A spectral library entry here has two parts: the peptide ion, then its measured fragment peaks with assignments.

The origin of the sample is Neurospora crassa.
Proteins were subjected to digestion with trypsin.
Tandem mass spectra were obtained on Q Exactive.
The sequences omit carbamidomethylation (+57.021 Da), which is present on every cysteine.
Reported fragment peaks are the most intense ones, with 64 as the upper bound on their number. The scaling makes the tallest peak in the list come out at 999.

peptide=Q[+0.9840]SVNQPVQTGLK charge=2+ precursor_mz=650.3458
101.072 = 51 (immonium Q)
102.056 = 55 (a1)
110.072 = 32
129.103 = 402 (y1-18)
130.087 = 53 (y1-17)
132.077 = 139
136.076 = 169
147.113 = 211 (y1)
159.113 = 50
167.080 = 29
169.134 = 58 (internal-PV-28)
171.077 = 121
173.093 = 31
175.119 = 195
181.062 = 106
189.087 = 100 (a2)
197.129 = 46 (internal-PV)
199.072 = 320 (b2-18)
214.119 = 145 (internal-VN)
217.083 = 132 (b2)
226.083 = 59
230.114 = 33 (internal-QT)
230.151 = 39
243.110 = 184 (internal-NQ)
243.132 = 33
252.135 = 126
262.140 = 54
270.145 = 108
277.118 = 36
280.129 = 52
298.141 = 180 (b3-18)
317.219 = 131 (y3)
325.153 = 33
325.188 = 171 (internal-QPV)
367.163 = 61
371.727 = 40 (y7^2+)
408.221 = 43
412.185 = 121 (b4-18)
418.269 = 295 (y4)
426.750 = 48 (y8-18^2+)
429.210 = 37 (internal-SVNQ)
430.197 = 41 (b4)
475.260 = 126
475.755 = 44
483.259 = 42 (internal-PVQTG)
522.302 = 45
528.312 = 61 (y5-18)
529.297 = 160 (y5-17)
540.243 = 56 (b5-18)
546.322 = 139 (y5)
568.348 = 97
596.341 = 42 (internal-PVQTGL)
631.292 = 30
633.327 = 169
645.388 = 101 (y6)
703.437 = 42
724.428 = 41 (y7-18)
742.448 = 999 (y7)
852.491 = 52 (y8-18)
853.474 = 157 (y8-17)
933.518 = 40
984.540 = 142 (y9)
995.532 = 31
1094.798 = 31
Est. probability: 99%